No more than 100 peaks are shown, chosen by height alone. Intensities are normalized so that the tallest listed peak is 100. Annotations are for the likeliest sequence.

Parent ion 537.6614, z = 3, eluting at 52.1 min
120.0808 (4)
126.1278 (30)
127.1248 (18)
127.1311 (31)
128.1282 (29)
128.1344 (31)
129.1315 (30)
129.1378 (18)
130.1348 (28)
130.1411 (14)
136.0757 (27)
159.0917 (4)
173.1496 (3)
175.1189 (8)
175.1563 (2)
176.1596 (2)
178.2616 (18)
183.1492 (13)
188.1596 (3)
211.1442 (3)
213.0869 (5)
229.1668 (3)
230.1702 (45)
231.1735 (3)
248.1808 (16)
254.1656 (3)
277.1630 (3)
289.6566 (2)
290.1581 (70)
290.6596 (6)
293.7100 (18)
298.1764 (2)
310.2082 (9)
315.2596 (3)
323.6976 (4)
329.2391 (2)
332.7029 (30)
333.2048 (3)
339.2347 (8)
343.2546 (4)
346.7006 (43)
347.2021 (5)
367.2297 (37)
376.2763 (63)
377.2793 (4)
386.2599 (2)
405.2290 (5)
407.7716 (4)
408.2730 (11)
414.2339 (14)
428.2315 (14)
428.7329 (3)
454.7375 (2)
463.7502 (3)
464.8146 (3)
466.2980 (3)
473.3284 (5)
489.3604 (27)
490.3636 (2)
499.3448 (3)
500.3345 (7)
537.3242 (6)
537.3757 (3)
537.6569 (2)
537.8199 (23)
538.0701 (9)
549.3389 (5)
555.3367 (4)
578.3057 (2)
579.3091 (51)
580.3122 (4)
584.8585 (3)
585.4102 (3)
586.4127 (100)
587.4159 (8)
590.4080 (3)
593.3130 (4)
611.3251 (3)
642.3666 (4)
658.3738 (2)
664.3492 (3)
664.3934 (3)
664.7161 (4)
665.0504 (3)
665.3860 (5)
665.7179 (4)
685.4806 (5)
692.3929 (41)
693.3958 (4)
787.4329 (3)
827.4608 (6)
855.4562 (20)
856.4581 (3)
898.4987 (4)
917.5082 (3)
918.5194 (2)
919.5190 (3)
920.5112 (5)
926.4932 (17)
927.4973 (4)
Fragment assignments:
| m/z | ion |
|---|---|
| 586.4127 | y3+ |
| 290.1581 | b3++ |
| 376.2763 | y1+ |
| 579.3091 | b3+ |
| 230.1702 | cleaved tag |
| 346.7006 | b4++ |
| 692.3929 | b4+ |
| 367.2297 | b1+ |
| 128.1344 | reporter |
| 127.1311 | reporter |
| 129.1315 | reporter |
| 126.1278 | reporter |
| 128.1282 | reporter |
| 130.1348 | reporter |
| 136.0757 | imm(Y) |
| 489.3604 | y2+ |
| 855.4562 | b5+ |
| 129.1378 | reporter |
| 293.7100 | y3++ |
| 127.1248 | reporter |
| 926.4932 | b6+ |
| 130.1411 | reporter |
| 428.2315 | b5++ |
| 183.1492 | internal-PI-CO |
| 587.4159 | y3+ isotope |
| 339.2347 | a1+ |
| 827.4608 | a5+ |
| 290.6596 | b3++ isotope |
| 685.4806 | y4+ |
| 213.0869 | internal-PD |
| 347.2021 | b4++ isotope |
| 693.3958 | b4+ isotope |
| 927.4973 | b6+ isotope |
| 377.2793 | y1+ isotope |
| 580.3122 | b3+ isotope |
| 898.4987 | a6+ |
| 856.4581 | b5+ isotope |
| 463.7502 | b6++ |
| 664.3934 | a4+ |
| 231.1735 | cleaved tag isotope |
| 211.1442 | internal-PI |
| 428.7329 | b5++ isotope |
| 490.3636 | y2+ isotope |
| 537.6569 | prec+++ |
Proposed sequence: [TMT6plex]-HPDIYAVPIK[TMT6plex] 0.99
Monoisotopic mass: 1609.9598 Da; Mass error: +1.6 ppm; Cleavages seen: 8 of 9; Observed mass: 1609.962 Da; Order not fixed by the main ion series: P2-D3

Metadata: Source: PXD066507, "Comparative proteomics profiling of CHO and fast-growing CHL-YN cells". The analysed material came from Cricetulus griseus. Recorded for this sample: tmt channels: CHO-K1-IgG cells, CHL-YN-IgG cells, lung tissue (triplicates); fraction: 12. Peptides were generated by digestion with trypsin. Measured on Orbitrap Fusion Lumos (HCD).